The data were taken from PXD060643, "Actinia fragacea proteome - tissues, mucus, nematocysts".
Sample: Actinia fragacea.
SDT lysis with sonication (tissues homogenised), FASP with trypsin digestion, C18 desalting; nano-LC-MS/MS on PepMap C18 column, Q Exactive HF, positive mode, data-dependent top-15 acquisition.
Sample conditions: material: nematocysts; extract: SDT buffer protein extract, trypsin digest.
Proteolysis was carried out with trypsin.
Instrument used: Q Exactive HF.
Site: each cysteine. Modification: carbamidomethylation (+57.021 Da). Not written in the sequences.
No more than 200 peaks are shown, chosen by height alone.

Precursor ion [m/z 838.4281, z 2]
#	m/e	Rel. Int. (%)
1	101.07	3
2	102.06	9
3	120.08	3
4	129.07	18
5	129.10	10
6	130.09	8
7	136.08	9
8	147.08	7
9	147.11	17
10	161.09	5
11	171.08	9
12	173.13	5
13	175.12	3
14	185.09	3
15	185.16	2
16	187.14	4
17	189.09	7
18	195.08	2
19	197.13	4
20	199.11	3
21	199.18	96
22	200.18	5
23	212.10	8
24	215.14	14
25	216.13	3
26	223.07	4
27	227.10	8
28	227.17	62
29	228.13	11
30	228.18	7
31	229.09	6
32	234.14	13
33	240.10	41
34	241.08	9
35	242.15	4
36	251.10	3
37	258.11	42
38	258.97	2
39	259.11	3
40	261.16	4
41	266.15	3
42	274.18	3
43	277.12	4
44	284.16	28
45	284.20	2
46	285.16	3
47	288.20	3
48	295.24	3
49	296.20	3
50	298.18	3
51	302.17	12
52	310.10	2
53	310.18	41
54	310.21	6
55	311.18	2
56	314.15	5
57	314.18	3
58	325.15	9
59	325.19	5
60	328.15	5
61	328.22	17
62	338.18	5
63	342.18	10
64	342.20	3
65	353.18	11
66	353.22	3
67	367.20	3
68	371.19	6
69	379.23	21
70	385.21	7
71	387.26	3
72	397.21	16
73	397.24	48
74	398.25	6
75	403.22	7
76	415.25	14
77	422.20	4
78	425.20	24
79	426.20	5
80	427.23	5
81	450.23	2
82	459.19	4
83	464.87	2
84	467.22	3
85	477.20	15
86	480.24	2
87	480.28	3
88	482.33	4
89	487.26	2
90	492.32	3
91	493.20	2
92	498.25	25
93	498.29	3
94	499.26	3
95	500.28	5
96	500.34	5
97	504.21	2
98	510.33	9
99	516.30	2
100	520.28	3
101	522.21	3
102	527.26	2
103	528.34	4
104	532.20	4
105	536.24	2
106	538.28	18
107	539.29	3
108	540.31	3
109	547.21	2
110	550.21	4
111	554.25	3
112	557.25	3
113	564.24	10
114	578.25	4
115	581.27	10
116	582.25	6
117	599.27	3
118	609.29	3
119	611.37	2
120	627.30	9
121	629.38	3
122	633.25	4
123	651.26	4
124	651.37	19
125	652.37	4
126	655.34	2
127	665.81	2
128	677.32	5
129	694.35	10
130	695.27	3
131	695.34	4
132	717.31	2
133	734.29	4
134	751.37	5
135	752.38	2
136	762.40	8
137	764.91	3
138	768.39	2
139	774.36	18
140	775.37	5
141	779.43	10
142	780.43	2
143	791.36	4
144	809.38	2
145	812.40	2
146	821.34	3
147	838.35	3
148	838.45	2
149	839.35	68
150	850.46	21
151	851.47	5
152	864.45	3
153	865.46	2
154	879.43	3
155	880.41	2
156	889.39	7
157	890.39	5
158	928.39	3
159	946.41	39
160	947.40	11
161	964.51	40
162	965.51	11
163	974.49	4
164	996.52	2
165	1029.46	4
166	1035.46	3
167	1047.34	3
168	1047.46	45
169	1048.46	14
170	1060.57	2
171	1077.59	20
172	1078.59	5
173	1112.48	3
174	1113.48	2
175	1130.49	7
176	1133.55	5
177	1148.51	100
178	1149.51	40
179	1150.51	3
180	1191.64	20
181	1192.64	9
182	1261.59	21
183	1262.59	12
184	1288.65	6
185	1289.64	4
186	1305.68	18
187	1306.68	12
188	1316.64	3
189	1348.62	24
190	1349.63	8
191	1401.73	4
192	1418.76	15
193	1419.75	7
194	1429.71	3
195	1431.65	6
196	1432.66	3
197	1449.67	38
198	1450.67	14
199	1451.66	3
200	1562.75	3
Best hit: LITSITTGDFETYSK (confident)
Modifications: none
Molecular formula: C75H118N16O27
Theoretical neutral mass: 1674.8352 Da
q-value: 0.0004
Protein match: calcium/calmodulin-dependent protein kinase (LOC116289403, A0A6P8HHX5)
Neutral mass: 1674.842 Da
Annotated peaks: 102.06: E immonium, 120.08: F immonium, 129.10: y1-H2O, 130.09: y1-NH3, 136.08: Y immonium, 147.11: y1, 161.09: int TS-CO, 171.08: int TS-H2O, 187.14: int IT-CO, 189.09: int TS, 197.13: int IT-H2O, 199.18: a2, 200.18: a2 13C, 215.14: int IT, 216.13: y2-H2O, 227.17: b2, 228.18: b2 13C, 234.14: y2, 277.12: int FE, 284.16: int ITS-H2O, 285.16: int ITS-H2O 13C, 302.17: int ITS, 310.21: b3-H2O, 328.22: b3, 387.26: a4, 397.21: y3, 397.24: b4-H2O, 398.25: b4-H2O 13C, 403.22: int TSIT, 415.25: b4, 480.24: y4-H2O, 498.25: y4, 499.26: y4 13C, 500.34: a5, 510.33: b5-H2O, 528.34: b5, 609.29: y5-H2O, 611.37: b6-H2O, 627.30: y5, 629.38: b6, 665.81: y12-H2O++, 774.36: y6, 775.37: y6 13C, 889.39: y7, 890.39: y7 13C, 928.39: y8-H2O, 946.41: y8, 1029.46: y9-H2O, 1047.46: y9, 1048.46: y9 13C, 1130.49: y10-H2O, 1148.51: y10, 1149.51: y10 13C, 1150.51: y10 13C2, 1261.59: y11, 1262.59: y11 13C, 1348.62: y12, 1349.63: y12 13C, 1431.65: y13-H2O, 1432.66: y13-H2O 13C, 1449.67: y13, 1450.67: y13 13C, 1562.75: y14